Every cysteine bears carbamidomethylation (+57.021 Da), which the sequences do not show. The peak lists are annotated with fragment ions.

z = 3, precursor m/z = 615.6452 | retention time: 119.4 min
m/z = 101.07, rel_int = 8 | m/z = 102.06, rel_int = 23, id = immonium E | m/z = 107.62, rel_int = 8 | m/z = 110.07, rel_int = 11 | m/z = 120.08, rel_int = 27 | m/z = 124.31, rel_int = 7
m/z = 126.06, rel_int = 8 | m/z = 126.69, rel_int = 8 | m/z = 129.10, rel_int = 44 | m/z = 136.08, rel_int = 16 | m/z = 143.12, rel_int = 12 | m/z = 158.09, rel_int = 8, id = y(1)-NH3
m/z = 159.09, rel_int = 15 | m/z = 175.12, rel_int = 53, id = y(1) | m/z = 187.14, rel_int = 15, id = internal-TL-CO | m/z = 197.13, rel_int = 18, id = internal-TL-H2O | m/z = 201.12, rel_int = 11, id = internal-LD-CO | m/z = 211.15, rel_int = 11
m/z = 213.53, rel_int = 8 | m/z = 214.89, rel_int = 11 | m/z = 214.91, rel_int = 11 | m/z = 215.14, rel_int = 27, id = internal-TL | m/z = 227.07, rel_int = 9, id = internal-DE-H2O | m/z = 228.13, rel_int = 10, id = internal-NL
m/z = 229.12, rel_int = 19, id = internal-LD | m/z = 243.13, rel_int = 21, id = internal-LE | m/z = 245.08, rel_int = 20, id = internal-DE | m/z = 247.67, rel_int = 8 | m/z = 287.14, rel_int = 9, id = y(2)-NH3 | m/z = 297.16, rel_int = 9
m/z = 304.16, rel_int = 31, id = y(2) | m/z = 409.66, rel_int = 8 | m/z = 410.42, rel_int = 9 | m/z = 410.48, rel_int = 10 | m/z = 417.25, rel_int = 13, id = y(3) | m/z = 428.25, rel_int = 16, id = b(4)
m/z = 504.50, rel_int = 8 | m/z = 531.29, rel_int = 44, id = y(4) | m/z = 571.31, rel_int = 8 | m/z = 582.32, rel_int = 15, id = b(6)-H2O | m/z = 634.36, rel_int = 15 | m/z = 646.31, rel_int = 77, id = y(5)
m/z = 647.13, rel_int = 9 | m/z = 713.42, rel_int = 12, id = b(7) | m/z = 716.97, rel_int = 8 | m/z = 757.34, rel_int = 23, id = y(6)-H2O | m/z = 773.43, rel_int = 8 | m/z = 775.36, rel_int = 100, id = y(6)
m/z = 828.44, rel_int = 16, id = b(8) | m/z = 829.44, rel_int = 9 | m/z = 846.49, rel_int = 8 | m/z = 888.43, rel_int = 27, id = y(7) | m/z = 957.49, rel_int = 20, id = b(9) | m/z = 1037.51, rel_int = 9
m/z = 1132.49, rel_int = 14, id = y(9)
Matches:
- GKLEATLDELEDNLER [98%]
Theoretical neutral mass: 1843.9163 Da; Error: -1.4 ppm; Explained intensity: 66%; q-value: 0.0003; Protein match: Myosin tail domain-containing protein (DPMN_036197, A0A9D4MAI0); Position in protein: 229-244

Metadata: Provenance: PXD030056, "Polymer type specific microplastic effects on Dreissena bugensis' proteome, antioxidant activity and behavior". The specimen is from Dreissena rostriformis bugensis. Conditions of this sample: material: digestive gland. The protease used was trypsin. Spectrometer: Q Exactive HF-X.